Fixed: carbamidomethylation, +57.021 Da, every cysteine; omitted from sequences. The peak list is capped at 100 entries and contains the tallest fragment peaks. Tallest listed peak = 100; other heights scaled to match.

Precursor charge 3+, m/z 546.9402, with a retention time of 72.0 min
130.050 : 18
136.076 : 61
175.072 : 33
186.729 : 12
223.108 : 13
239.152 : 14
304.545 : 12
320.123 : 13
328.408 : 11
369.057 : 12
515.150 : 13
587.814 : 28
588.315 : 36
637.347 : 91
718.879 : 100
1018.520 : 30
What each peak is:
1018.520,y8
587.814,y9(2+) +R
637.347,y10(2+) +V
718.879,y11(2+) +Y
175.072,a2
136.076,imm Y
588.315,y9(2+) iso1
Call: DSYVRPCTLVRIC
Confidence: 90%
Also possible: none found
Molecular formula: C69H115N21O21S2; Calculated monoisotopic mass: 1637.8018 Da; Error: -1.8 ppm; Intensity explained: 76%; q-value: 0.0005; Species: Trichoplusia ni; Measured neutral mass: 1637.799 Da; Order not shown by the fragments: D1-S2, P6-C13

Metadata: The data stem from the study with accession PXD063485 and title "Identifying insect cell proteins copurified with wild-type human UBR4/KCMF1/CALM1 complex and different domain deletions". The biological material was derived from Trichoplusia ni. The protease here was Asp-N. Fragmentation: HCD; instrument: Orbitrap Exploris 480.